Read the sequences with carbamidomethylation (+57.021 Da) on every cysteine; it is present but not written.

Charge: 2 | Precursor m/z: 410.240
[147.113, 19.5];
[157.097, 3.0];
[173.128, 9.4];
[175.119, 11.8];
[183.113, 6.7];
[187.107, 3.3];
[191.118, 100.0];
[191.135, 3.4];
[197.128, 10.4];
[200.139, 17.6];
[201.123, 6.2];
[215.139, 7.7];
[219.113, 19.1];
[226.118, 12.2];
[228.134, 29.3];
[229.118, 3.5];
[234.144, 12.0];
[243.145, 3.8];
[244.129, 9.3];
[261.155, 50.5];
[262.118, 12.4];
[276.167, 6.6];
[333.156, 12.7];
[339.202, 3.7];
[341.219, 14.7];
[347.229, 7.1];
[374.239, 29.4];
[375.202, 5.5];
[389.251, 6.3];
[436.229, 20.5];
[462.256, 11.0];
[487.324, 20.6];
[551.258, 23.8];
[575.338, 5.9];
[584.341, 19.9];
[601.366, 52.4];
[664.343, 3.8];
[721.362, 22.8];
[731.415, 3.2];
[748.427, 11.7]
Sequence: AFNLLNK (99%)
Mods: none
Elemental formula: C38H62N10O10
Theoretical neutral mass: 818.4650 Da
Backbone bonds with an ion: 6 of 6
Protein match: Probable cytosol aminopeptidase (pepA, Q6MH10)
Organism: Bdellovibrio bacteriovorus
Neutral mass: 818.465 Da
Residues the ladder does not order: none
Peak assignments:
y1: 147.113
y2: 261.155
y3: 374.239
y4: 487.324
y5: 601.366
y6: 748.427
b2: 219.113
b3: 333.156
y2-H2O: 243.145
y2-NH3: 244.129
y5-NH3: 584.341
y6-NH3: 731.415
a2: 191.118
int(NL-CO): 200.139
int(NL): 228.134
int(FN): 262.118
int(NLL): 341.219
int(FNL): 375.202

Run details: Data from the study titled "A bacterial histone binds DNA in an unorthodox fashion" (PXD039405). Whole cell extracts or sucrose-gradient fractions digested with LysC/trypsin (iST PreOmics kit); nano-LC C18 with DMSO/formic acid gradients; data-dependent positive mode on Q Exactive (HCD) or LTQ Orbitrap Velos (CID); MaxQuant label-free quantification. Sample conditions: organism: Bdellovibrio bacteriovorus; material: cells; extract: whole cell extract; method: Q Exactive, HCD, 120 min gradient. The enzyme used for digestion was trypsin. Precursors were fragmented using HCD.